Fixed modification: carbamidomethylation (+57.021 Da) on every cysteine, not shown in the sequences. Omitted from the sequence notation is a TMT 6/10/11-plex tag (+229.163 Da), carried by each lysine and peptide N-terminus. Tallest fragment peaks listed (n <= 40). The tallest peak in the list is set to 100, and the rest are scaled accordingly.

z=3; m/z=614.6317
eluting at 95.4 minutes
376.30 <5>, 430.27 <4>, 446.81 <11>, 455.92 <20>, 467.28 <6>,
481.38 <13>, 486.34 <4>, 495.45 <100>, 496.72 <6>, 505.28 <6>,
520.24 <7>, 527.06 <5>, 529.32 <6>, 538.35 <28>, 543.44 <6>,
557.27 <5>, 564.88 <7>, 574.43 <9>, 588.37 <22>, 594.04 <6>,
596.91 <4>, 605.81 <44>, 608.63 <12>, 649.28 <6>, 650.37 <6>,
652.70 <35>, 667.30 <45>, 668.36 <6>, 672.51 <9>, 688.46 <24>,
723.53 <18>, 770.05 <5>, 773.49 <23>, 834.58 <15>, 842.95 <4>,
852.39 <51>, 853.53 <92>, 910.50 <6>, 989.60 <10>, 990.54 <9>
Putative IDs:
#1 QFFAEHWEAYER [99%]
Formula: C84[13C]4H117N20[15N]O23
Monoisotopic mass: 1840.8736 Da
Precursor mass error: -0.2 ppm
Share of listed intensity explained: 70%
Protein: Transmembrane protein (PAPYR_3156, A0ABQ8UPY5)
Residues: 167-178
Taxon: Paratrimastix pyriformis
Neutral mass: 1840.873 Da
Peak annotations:
ion	m/z
b6²⁺	495.45
y6	853.53
b5	852.39
y5	667.30
b8²⁺ or b3	652.70
y4	538.35
b9²⁺	688.46
b7²⁺	588.37
b4	723.53
b11²⁺ or b5-H2O	834.58
y10³⁺	446.81
b6	989.60
y4-H2O	520.24
b2	505.28
y5-NH3	650.37
y5 13C	668.36
y3	467.28
y5-H2O	649.28
b10²⁺	770.05

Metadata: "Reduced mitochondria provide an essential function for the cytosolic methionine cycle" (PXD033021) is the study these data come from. Sample origin: Paratrimastix pyriformis. Sample conditions: material: cells; tmt channels: differential centrifugation subcellular fractions (LOPIT). The proteins underwent trypsin digestion. Instrument: Orbitrap Fusion (fragmentation by CID). Fragment masses are of low resolution, good to about 0.5 m/z.